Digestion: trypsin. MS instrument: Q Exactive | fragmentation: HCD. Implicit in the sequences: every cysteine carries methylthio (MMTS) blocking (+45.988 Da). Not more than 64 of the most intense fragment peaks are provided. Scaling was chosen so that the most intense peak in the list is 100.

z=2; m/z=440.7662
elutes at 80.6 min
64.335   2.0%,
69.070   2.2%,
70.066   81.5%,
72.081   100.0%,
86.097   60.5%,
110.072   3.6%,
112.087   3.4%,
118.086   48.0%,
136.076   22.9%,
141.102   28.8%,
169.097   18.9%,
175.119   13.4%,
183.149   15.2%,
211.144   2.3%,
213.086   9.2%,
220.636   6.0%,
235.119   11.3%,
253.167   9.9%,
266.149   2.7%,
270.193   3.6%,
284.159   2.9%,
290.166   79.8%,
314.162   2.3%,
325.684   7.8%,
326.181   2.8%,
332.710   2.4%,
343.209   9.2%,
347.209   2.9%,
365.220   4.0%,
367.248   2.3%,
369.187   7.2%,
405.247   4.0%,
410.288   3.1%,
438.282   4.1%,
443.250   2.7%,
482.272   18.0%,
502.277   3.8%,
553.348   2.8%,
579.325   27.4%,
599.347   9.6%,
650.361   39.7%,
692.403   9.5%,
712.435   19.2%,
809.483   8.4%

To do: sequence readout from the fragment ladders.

The precursor sits at m/z 440.7662 with charge 2+, so the neutral mass is 879.518 Da.

For the y series, read from the C-terminus and start from water plus a proton (19.018):
y1 118.086: +99.068 = V
y(n) 443.250: +325.164 = residues left unassigned
y(n) 599.347: +156.097 = R
y(n) 712.435: +113.088 = L/I
y(n) 809.483: +97.048 = P
Between the last y ion and the whole peptide (MH+): 71.04 = A

With a proton (1.007) as the starting point, the b ladder from the N-terminus reads:
b2 169.097: +168.090 = a gap that fits A + P (order open)
b4 438.282: +269.185 = a gap that fits L/I + R (order open)
b6 650.361: +212.079 = a gap that fits D + P (order open)
(MH+ - H2O) less the final b ion: 212.15 = a gap that fits L/I + V (order open)

Joining the ladders at b 650.361 and y 118.086: 113.09 = L/I

That gives APLR<212.079>LV; these steps do not settle the rest. L is written for L/I.

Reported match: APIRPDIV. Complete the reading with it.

Gap 212.079 -> PD (212.080)
Calculated mass 879.518 Da; observed 879.518 Da.

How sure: 99%
Fragment matches: imm P (70.066), imm V (72.081), imm L/I (86.097), imm R-NH3 (112.087), y1 (118.086), a2 (141.102), b2 (169.097), internal PI-CO (183.149), internal PI (211.144), internal PD (213.086), internal IR (270.193), b6²⁺ (325.684), internal PIR (367.248), internal RPD (369.187), y7²⁺ (405.247), a4 (410.288), b4 (438.282), y4 (443.250), internal IRPD (482.272), internal PIRPD (579.325), y5 (599.347), b6 (650.361), y6 (712.435), y7 (809.483)